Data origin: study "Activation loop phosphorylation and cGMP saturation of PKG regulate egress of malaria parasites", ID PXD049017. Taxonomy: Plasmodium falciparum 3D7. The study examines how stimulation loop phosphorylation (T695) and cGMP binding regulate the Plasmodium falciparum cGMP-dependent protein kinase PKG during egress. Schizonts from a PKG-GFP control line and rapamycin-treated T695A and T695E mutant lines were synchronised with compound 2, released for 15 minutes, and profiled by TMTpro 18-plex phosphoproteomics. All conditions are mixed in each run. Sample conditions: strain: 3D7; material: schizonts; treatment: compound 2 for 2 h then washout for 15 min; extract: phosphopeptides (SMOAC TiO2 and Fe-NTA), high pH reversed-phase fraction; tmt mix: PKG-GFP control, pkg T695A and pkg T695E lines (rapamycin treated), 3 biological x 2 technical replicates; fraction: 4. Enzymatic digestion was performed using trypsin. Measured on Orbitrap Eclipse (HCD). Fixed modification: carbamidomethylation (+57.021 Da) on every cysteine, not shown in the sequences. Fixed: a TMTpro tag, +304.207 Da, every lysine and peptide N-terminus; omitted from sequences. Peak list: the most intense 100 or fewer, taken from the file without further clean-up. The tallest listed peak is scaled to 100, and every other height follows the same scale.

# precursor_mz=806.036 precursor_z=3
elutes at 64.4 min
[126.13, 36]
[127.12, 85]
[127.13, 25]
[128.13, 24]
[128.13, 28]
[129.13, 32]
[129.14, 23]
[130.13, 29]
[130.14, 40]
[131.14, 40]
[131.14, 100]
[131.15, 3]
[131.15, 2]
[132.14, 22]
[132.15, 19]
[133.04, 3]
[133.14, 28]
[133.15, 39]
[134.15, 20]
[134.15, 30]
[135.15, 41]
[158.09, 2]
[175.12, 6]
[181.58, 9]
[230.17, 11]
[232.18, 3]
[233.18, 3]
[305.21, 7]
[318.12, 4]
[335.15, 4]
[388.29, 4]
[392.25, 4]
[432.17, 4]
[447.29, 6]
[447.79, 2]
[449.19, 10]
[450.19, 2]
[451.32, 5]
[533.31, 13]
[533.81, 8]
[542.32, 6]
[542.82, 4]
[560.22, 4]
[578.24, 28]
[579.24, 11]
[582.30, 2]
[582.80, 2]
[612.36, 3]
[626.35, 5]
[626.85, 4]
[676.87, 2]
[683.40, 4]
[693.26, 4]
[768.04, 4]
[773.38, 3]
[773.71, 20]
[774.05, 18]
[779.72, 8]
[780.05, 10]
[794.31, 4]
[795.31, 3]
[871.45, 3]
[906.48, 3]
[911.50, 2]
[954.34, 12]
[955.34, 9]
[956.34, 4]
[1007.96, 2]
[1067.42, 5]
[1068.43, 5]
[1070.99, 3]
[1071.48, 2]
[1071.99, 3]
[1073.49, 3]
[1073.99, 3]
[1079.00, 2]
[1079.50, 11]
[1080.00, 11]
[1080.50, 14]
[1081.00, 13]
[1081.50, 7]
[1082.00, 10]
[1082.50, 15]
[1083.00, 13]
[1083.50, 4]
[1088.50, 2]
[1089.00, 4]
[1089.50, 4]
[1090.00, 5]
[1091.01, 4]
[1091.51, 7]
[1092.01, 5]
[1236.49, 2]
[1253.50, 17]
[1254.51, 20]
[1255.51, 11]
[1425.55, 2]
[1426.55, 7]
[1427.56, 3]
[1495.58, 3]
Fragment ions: [(175.12, "y1"), (335.15, "y2"), (449.19, "y3"), (578.24, "y4"), (693.26, "y5"), (794.31, "y6"), (954.34, "y7"), (1067.42, "y8"), (1253.50, "y9"), (1425.55, "y11"), (392.25, "b1"), (582.30, "b5^2"), (158.09, "y1-NH3"), (318.12, "y2-NH3"), (432.17, "y3-NH3"), (560.22, "y4-H2O"), (1236.49, "y9-NH3"), (447.29, "b3-H3PO4^2"), (533.31, "b5-H3PO4^2"), (626.35, "b6-H3PO4^2"), (773.38, "prec-H3PO4^3"), (133.04, "immonium C(cam)"), (305.21, "tag ion"), (126.13, "reporter ion"), (127.12, "reporter ion"), (127.13, "reporter ion"), (128.13, "reporter ion"), (128.13, "reporter ion"), (129.13, "reporter ion"), (129.14, "reporter ion"), (130.13, "reporter ion"), (130.14, "reporter ion"), (131.14, "reporter ion"), (131.14, "reporter ion"), (131.15, "reporter ion"), (131.15, "reporter ion"), (132.14, "reporter ion"), (132.15, "reporter ion"), (133.14, "reporter ion"), (133.15, "reporter ion"), (134.15, "reporter ion"), (134.15, "reporter ion"), (135.15, "reporter ion"), (447.79, "b3-H3PO4^2 13C"), (450.19, "y3 13C"), (533.81, "b5-H3PO4^2 13C"), (579.24, "y4 13C"), (582.80, "b5^2 13C"), (626.85, "b6-H3PO4^2 13C"), (795.31, "y6 13C"), (955.34, "y7 13C"), (956.34, "y7 13C2"), (1068.43, "y8 13C"), (1254.51, "y9 13C"), (1255.51, "y9 13C2")]
Leading candidate: SKS[Phospho]GDWICTDENCR
How sure: high, 98%
Competing matches: none in contention
Modified residues: phosphorylation on S3; Share of listed intensity explained: 76%; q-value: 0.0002; Measured neutral mass: 2415.086 Da; Order taken from the database: K2-S3, G4-D5